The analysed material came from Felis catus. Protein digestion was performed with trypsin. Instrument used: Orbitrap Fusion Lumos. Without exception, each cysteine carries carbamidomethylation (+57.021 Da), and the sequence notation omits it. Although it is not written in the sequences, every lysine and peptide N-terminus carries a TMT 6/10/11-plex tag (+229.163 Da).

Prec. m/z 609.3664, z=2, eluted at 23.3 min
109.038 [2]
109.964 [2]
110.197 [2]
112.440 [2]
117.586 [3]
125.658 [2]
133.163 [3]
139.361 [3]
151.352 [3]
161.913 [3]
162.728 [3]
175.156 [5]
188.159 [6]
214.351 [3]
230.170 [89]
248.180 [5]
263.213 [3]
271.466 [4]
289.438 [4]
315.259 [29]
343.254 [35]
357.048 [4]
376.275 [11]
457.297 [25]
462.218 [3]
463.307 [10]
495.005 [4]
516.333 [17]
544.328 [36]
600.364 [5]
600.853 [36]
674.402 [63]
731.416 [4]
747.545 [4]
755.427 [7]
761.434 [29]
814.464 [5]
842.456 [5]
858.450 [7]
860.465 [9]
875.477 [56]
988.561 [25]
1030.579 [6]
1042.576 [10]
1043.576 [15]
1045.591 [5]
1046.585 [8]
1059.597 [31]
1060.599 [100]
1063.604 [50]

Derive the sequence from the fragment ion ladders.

Precursor record: m/z 609.3664 | charge 2+ | neutral mass 1216.718 Da.

We read the y series from the C-terminus, starting from water plus a proton (19.018):
y1 376.275: +357.257 = K(+229.16)
y2 463.307: +87.032 = S
y4 674.402: +211.095 = a gap that could be N + P
y5 761.434: +87.032 = S
y6 875.477: +114.043 = N
MH+ exceeds the last y ion by 342.25, corresponding to L/I with the terminal +229.16

We read the b series from the N-terminus, starting from a proton (1.007):
b1 343.254: +342.247 = L/I with the terminal +229.16
b2 457.297: +114.043 = N
b3 544.328: +87.031 = S
b5 755.427: +211.099 = a gap that could be N + P
b6 842.456: +87.029 = S
From the last b ion to the whole peptide (MH+, less water): 357.26 = K(+229.16)

Sequence with mass gaps: LNS<211.099>SK. Read L as L or I.

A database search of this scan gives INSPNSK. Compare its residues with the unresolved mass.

211.099: PN, 211.096 by calculation
Calculated mass 1216.718 Da; observed 1216.718 Da.

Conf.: 99%
Ion assignments: 230.170 = cleaved tag, 315.259 = a1, 343.254 = b1, 376.275 = y1, 457.297 = b2, 463.307 = y2, 516.333 = a3, 544.328 = b3, 600.364 = prec-18(2+), 600.853 = prec-17(2+), 674.402 = y4, 755.427 = b5, 761.434 = y5, 814.464 = a6, 842.456 = b6, 858.450 = y6-17, 875.477 = y6